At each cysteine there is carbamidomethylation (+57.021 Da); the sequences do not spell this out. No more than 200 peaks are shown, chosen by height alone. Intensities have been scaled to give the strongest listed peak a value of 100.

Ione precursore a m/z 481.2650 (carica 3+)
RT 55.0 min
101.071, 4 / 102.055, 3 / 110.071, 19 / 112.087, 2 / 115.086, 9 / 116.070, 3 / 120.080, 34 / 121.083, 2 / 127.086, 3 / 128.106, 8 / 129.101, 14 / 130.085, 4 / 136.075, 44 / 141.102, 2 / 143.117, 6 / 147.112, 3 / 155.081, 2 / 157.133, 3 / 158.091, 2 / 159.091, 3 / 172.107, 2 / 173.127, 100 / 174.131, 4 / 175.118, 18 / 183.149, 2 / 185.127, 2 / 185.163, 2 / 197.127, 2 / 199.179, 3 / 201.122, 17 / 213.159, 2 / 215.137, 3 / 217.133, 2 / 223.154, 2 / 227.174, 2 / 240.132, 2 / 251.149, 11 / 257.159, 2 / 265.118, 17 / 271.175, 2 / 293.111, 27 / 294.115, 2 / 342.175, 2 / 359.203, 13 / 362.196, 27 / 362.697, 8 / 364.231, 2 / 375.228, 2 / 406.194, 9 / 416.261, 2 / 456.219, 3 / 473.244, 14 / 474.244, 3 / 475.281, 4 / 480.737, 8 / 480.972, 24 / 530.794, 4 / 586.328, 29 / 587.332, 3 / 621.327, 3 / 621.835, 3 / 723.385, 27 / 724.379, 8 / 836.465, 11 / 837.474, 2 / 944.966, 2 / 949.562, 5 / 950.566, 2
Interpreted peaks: y1 (175.118) | y3 (359.203) | y4 (473.244) | y5 (586.328) | y6 (723.385) | y6(2+) (362.196) | y7 (836.465) | y8 (949.562) | y8(2+) (475.281) | y10(2+) (621.327) | b2 (201.122) | y1-17 (158.091) | y3-17 (342.175) | y4-17 (456.219) | y9-18(2+) (530.794) | a2 (173.127) | int. LL-28 (199.179) | int. LH-28 (223.154) | int. LL (227.174) | int. LH (251.149) | int. YE-28 (265.118) | int. YE (293.111) | int. LLH (364.231) | int. IYE (406.194) | E immonium (102.055) | H immonium (110.071) | R-17 immonium (112.087) | Y immonium (136.075) | a2 M+1 (174.131) | int. YE M+1 (294.115) | y6(2+) M+1 (362.697) | y4 M+1 (474.244) | y5 M+1 (587.332) | y7 M+1 (837.474) | y8 M+1 (950.566)
Assignment: SIYELLHLNPSR
P(correct): 99%
Theoretical neutral mass: 1440.7725 Da
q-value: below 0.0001
Organism: Phaeodactylum tricornutum
Order not shown by the fragments: S1-I2, Y3-E4, P10-S11

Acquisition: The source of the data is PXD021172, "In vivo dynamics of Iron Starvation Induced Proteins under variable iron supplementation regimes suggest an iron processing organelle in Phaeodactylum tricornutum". Sampled organism(s): Phaeodactylum tricornutum. Sample conditions: material: cells. Enzyme used for proteolysis: trypsin. The instrument in this experiment was Q Exactive Plus.